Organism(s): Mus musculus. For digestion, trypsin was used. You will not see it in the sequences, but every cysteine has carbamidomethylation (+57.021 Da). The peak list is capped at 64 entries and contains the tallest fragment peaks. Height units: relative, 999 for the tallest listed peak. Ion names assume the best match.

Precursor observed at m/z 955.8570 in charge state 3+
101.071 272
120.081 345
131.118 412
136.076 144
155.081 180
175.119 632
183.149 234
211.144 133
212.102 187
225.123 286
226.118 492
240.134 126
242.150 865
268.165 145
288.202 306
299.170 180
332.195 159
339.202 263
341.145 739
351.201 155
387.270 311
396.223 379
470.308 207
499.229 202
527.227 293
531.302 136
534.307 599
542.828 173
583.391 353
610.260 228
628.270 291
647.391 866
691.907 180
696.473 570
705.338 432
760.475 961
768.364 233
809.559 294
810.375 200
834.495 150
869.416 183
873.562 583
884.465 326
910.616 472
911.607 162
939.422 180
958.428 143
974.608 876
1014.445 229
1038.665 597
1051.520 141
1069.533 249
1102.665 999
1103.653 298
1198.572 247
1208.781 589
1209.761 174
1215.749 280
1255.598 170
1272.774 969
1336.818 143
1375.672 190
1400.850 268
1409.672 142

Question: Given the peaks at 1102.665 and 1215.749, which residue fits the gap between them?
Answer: With a residue mass of 113.084, leucine or isoleucine (L/I) matches the gap of 113.084.

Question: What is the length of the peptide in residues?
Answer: 25 residues long.

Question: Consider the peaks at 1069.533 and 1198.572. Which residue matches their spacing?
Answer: Observed difference: 129.039. Matching residue: glutamate (E). Residue mass: 129.043.

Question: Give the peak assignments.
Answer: y1 +R 175.119 | y2 +L 288.202 | y3 +V 387.270 | y4 +M(ox) 534.307 | y5 +L 647.391 | y6 +L 760.475 | y7 +L 873.562 | y8 +T 974.608 | y9 +Q 1102.665 | y10 +L 1215.749 | y11 +G 1272.774 | y15²⁺ 834.495 | b2 +LQ 242.150 | b3 +P 339.202 | b6 +QDW 768.364 | b7 +T 869.416 | b9 +SL 1069.533 | b10 +E 1198.572 | b11 +G 1255.598 | y4-CH4SO 470.308 | y5-CH4SO 583.391 | y6-CH4SO 696.473 | y7-CH4SO 809.559 | y9-CH4SO 1038.665 | y9-H2O²⁺ 542.828 | y12-H2O²⁺ 691.907 | b2-NH3 225.123 | b8-NH3 939.422 | b9-H2O 1051.520 | internal GP 155.081 | internal PL-CO 183.149 | internal PL 211.144 | internal QP 226.118 | internal GPL 268.165 | internal LQG 299.170 | internal PQD 341.145 | internal GPLQ 396.223 | internal PQDW 527.227 | internal PQDWT 628.270 | Q immonium 101.071

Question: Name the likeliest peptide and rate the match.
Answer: LQPQDWTSLEGPLQGLQTLLLM(ox)VLR, 99%

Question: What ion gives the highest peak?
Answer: The signal at m/z 1102.665 is annotated y9: the last 9 residues (QTLLLMVLR), charge 1+.

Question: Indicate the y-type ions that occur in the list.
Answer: y1, y2, y3, y4, y5, y6, y7, y8, y9, y10, y11 and y15.

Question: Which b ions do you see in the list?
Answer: b2, b3, b6, b7, b9, b10 and b11.

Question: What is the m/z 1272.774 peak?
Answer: mz=1272.774; ion=y11; description=the last 11 residues (GLQTLLLMVLR), charge 1+